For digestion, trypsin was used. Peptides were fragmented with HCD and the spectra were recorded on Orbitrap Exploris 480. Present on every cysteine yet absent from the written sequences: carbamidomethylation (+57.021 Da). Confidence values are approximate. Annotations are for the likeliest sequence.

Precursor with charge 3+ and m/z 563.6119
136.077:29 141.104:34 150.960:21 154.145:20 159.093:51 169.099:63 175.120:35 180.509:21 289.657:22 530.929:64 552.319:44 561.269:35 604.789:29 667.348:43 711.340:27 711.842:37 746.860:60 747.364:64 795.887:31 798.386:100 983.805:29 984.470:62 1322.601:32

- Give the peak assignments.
  y1 +R 175.120; y4 +TYI 552.319; y5 +D 667.348; y6 +M 798.386; y7 +W 984.470; y8^2 +H 561.269; y9^2 +S 604.789; y10 +N 1322.601; y11^2 +V 711.340; y12^2 +A 746.860; internal PA-28 141.104; internal PA 169.099; immonium Y 136.077; immonium W 159.093; y11^2 isotope 711.842; y12^2 isotope 747.364

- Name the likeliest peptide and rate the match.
  VPAVNSHWMDTYIR - 99%

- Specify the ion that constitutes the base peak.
  What appears at m/z 798.386 is y6, namely the last 6 residues (MDTYIR), charge 1+.

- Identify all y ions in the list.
  y1, y4, y5, y6, y7, y8, y9, y10, y11 and y12.

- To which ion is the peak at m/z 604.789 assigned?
  Assignment for m/z 604.789: y9^2, i.e. the last 9 residues (SHWMDTYIR), charge 2+.